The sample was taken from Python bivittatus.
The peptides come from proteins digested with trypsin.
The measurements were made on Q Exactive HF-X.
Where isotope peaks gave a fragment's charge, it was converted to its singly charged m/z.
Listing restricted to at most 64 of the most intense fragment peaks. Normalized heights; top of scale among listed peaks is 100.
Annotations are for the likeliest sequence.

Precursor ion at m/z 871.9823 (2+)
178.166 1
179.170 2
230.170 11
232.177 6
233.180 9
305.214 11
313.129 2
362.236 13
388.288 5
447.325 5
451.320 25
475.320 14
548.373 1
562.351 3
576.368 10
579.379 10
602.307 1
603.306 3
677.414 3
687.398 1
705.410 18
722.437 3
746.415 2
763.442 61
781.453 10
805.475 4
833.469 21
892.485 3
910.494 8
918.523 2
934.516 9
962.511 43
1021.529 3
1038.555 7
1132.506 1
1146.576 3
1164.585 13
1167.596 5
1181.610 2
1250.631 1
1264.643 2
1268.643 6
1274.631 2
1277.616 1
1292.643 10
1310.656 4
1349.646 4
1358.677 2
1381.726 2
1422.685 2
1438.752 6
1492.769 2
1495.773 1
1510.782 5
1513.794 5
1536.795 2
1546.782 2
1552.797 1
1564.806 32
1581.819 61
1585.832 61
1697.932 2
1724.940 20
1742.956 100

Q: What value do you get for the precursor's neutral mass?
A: The calculation (m/z − 1.00728) × 2 returns 1741.950 Da.

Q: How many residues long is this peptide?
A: The peptide is 9 residues long.

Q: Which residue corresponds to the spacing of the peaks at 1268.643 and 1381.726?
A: The distance between the peaks is 113.083, which fits the residue mass of leucine or isoleucine (L/I), 113.084.

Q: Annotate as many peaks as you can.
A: 451.32 -> y1, 579.38 -> y2, 781.45 -> y3, 910.49 -> y4, 1038.56 -> y5, 1167.60 -> y6, 1268.64 -> y7, 1381.73 -> y8, 362.24 -> b1, 475.32 -> b2, 576.37 -> b3, 705.41 -> b4, 833.47 -> b5, 962.51 -> b6, 1164.59 -> b7, 1292.64 -> b8, 562.35 -> y2-17, 763.44 -> y3-18, 892.49 -> y4-18, 1021.53 -> y5-17, 1250.63 -> y7-18, 687.40 -> b4-18, 1146.58 -> b7-18, 1274.63 -> b8-18, 447.33 -> a2, 548.37 -> a3, 677.41 -> a4, 805.48 -> a5, 934.52 -> a6, 1264.64 -> a8, 1742.96 -> parent, 305.21 -> whole tag

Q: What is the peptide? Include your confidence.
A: [TMTpro]-GLTEQEW[Oxidation]QK[TMTpro] (0.90)

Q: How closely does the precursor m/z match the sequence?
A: Calculated m/z: 871.9821; error: +0.3 ppm.